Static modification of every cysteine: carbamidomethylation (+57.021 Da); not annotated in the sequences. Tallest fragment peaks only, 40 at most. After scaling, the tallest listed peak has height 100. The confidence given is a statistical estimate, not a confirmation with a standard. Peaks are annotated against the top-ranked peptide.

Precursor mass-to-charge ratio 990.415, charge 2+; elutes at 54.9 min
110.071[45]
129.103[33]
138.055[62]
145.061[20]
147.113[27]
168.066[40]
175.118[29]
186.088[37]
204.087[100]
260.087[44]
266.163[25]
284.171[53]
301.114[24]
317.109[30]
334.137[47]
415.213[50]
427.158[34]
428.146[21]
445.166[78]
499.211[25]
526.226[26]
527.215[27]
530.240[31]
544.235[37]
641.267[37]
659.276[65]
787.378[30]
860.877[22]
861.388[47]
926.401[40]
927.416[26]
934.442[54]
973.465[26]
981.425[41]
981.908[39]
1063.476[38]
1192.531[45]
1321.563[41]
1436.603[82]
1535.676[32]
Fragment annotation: 147.11 (y1+), 284.17 (y2+), 415.21 (y3+), 530.24 (y4+), 787.38 (y6+), 934.44 (y7+), 1063.48 (y8+), 1192.53 (y9+), 1436.60 (y11+), 1535.68 (y12+), 860.88 (y14++), 145.06 (b2+), 260.09 (b3+), 317.11 (b4+), 445.17 (b5+), 544.24 (b6+), 1321.56 (b12+), 129.10 (y1-H2O+), 266.16 (y2-H2O+), 641.27 (y5-H2O+), 427.16 (b5-H2O+), 428.15 (b5-NH3+), 526.23 (b6-H2O+), 527.22 (b6-NH3+), 981.43 (parent-H2O++), 981.91 (parent-NH3++), 186.09 (internal-GQ), 301.11 (internal-DGQ), 110.07 (immonium H)
Peptide call: SGDGQVDEEEFKEDMHK - confident, 99%
Backbone bonds with an ion: 14 of 16 | Neutral mass: 1978.815 Da

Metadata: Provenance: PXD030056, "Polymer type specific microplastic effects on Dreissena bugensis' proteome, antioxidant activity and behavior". The sample was sourced from Dreissena rostriformis bugensis. Conditions of this sample: material: digestive gland. Proteins were subjected to digestion with trypsin. Instrument = Q Exactive HF-X.